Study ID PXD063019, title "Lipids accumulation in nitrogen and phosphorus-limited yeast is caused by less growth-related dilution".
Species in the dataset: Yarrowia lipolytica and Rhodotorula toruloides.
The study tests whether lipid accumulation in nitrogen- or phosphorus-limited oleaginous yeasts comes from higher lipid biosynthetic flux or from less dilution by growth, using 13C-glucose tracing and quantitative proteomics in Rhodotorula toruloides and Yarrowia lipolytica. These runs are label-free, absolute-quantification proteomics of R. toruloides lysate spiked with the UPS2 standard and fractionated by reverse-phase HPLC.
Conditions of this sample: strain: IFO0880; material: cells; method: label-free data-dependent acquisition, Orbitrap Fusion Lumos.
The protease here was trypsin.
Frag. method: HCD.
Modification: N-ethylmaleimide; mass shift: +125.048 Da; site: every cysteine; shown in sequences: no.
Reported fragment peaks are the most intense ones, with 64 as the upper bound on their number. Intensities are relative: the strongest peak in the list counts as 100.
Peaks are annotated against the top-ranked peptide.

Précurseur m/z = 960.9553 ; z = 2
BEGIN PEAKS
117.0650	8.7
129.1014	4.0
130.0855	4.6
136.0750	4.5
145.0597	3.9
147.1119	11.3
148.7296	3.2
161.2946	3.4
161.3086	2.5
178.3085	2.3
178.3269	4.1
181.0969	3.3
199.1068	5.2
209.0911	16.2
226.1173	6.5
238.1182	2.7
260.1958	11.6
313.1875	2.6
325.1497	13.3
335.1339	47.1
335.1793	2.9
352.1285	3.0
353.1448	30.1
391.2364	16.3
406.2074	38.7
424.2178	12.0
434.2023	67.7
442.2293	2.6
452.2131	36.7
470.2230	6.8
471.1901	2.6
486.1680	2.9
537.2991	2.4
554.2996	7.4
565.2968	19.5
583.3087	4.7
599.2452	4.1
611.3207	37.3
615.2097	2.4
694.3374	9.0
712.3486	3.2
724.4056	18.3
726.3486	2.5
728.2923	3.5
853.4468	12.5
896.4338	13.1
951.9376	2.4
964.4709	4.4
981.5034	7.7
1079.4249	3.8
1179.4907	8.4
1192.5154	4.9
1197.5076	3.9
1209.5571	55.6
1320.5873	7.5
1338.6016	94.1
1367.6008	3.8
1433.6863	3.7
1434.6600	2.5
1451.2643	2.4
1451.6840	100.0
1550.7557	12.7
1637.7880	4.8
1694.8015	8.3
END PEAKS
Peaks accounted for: [(147.1119, "y1 +K"), (260.1958, "y2 +I"), (391.2364, "y3 +M"), (554.2996, "y4 +Y"), (611.3207, "y5 +G"), (724.4056, "y6 +I"), (853.4468, "y7 +E"), (981.5034, "y8 +Q"), (1209.5571, "y9 +C"), (1338.6016, "y10 +E"), (1451.6840, "y11 +L"), (726.3486, "y11²⁺"), (1550.7557, "y12 +V"), (1637.7880, "y13 +S"), (1694.8015, "y14 +G"), (896.4338, "y15²⁺ +P"), (470.2230, "b5"), (583.3087, "b6 +L"), (712.3486, "b7 +E"), (1197.5076, "b10 +CQE"), (1367.6008, "b12 +IG"), (129.1014, "y1-H2O"), (130.0855, "y1-NH3"), (964.4709, "y8-NH3"), (1320.5873, "y10-H2O"), (1433.6863, "y11-H2O"), (1434.6600, "y11-NH3"), (209.0911, "b2-H2O"), (353.1448, "b4-H2O"), (452.2131, "b5-H2O"), (565.2968, "b6-H2O"), (694.3374, "b7-H2O"), (1179.4907, "b10-H2O"), (199.1068, "a2"), (442.2293, "a5"), (117.0650, "int(GS-CO)"), (145.0597, "int(GS)"), (352.1285, "int(GYM)"), (471.1901, "int(LEC)"), (599.2452, "int(LECQ)"), (615.2097, "int(ECQE)"), (136.0750, "immonium Y")]
Top candidate: EPGSVLECQEIGYMIK, very high
Chemical formula: C84H133N19O28S2 | Calculated mass: 1919.9009 Da | Bonds covered: 15 of 15 | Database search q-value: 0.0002